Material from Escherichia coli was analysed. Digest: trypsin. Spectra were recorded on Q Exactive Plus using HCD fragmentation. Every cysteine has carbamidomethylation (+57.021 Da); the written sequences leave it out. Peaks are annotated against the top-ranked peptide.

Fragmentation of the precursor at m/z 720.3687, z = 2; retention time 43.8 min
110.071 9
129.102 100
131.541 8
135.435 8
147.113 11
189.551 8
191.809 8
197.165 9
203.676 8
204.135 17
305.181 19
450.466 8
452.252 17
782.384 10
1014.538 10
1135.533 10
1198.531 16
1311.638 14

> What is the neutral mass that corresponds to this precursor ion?
Neutral mass: 1438.723 Da; formula: (m/z − 1.00728) × 2.

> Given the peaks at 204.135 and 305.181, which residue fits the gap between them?
They sit 101.046 apart, and that matches threonine (T) (residue mass 101.048).

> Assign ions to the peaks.
  129.102 y1-H2O+
  147.113 y1+
  204.135 y2+
  305.181 y3+
  452.252 y4+
  782.384 y7+
  1311.638 y12+

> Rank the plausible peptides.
{"KLSNNTACVFTGK": "99%"}

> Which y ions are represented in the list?
y1, y2, y3, y4, y7 and y12.

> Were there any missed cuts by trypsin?
1 in total, after K1.

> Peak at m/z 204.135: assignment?
m/z 204.135 is labelled y2+, which refers to the last 2 residues (GK), charge 1+.

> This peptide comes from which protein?
NADP-specific glutamate dehydrogenase (gdhA, P00370), residues 185 to 197.